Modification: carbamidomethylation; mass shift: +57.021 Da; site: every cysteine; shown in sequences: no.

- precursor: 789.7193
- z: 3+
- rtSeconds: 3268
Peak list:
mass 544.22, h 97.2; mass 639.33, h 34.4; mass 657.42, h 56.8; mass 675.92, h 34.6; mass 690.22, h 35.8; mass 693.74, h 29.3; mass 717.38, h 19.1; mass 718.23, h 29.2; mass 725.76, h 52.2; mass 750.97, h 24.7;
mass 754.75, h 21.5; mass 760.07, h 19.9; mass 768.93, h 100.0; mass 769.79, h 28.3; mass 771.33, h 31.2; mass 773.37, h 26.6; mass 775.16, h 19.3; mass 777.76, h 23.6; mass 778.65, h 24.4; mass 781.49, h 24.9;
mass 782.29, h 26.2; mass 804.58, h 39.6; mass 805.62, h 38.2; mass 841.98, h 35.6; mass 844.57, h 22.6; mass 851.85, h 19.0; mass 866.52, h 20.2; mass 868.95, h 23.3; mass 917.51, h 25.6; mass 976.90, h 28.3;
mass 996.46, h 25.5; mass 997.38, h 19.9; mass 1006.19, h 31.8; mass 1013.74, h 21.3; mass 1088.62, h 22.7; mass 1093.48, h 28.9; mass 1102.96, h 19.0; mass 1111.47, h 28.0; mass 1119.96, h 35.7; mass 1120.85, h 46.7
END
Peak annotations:
- 804.58: y7
- 917.51: y8
- 866.52: y15^2+
- 1119.96: y20^2+
- 690.22: b12^2+
- 725.76: b13^2+
- 782.29: b14^2+
- 996.46: b18^2+
- 773.37: b14-18^2+
Sequence: KGDTFSCM[Oxidation]VGHE[Methyl]ALPLAFTQK
P(correct): 0.25
Not ruled out: KGD[Methyl]TFSCM[Oxidation]VGHEALPLAFTQK [0.10]; other [0.65]
Too few site-determining ions to place the modification firmly.
Observed mass: 2366.136 Da

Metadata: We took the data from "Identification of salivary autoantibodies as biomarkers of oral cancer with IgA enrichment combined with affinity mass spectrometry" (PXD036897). The sample was sourced from Homo sapiens. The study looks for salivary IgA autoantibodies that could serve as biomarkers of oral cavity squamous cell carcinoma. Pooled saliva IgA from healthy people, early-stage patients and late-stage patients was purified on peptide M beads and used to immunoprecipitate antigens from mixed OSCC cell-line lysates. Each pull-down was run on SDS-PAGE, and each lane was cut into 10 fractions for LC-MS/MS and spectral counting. Sample details: run type: fraction series; strain: OECM-1 and SCC4 cell lysate (mixed); material: antigens immunoprecipitated with salivary IgA; treatment: pull-down with pooled salivary IgA (peptide M beads); extract: SDS-PAGE in-gel tryptic digest; fraction: gel slice 05. Proteins were cut into peptides with trypsin. Instrument and fragmentation method: LTQ Orbitrap XL, CID. The fragment scans are low resolution (about ±0.5 m/z).